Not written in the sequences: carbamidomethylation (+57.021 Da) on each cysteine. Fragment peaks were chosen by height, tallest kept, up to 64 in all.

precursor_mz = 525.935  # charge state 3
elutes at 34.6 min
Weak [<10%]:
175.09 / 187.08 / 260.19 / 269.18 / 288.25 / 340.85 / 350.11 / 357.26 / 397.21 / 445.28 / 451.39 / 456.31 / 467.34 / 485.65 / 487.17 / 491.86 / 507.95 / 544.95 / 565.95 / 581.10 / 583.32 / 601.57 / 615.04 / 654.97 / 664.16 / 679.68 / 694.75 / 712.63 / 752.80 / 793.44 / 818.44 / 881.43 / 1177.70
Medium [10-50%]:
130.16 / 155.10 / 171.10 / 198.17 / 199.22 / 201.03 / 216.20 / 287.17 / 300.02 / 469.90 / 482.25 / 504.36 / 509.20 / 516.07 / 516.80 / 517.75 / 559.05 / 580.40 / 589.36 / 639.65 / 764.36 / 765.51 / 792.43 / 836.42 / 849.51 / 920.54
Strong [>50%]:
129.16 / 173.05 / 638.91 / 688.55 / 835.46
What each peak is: 260.19 [y(2) +LK]; 397.21 [y(3) +H]; 199.22 [y(3)^2]; 583.32 [y(4) +W]; 849.51 [y(6) +HE]; 920.54 [y(7) +A]; 1177.70 [y(9) +EQ]; 589.36 [y(9)^2]; 638.91 [y(10)^2 +V]; 688.55 [y(11)^2 +V]; 752.80 [y(12)^2 +E]; 201.03 [b(2) +AE]; 300.02 [b(3) +V]; 129.16 [y(1)-H2O]; 580.40 [y(9)-H2O^2]; 173.05 [a(2)]
Proposed sequence: AEVVEQAHEWHLK, 99%
Mods: none; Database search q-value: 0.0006; Precursor neutral mass: 1574.783 Da; Residues the ladder does not order: E5-Q6, H8-E9, L12-K13

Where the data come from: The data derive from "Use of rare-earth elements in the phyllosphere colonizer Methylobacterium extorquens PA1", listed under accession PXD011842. Taxon: Methylorubrum extorquens PA1. Sample conditions: strain: PA1; material: bacterial cells; setting: in planta (Arabidopsis thaliana phyllosphere). Proteolytic enzyme: trypsin. Instrument: Orbitrap Fusion; fragmentation: HCD. Expect fragment mass errors of up to 0.5 m/z.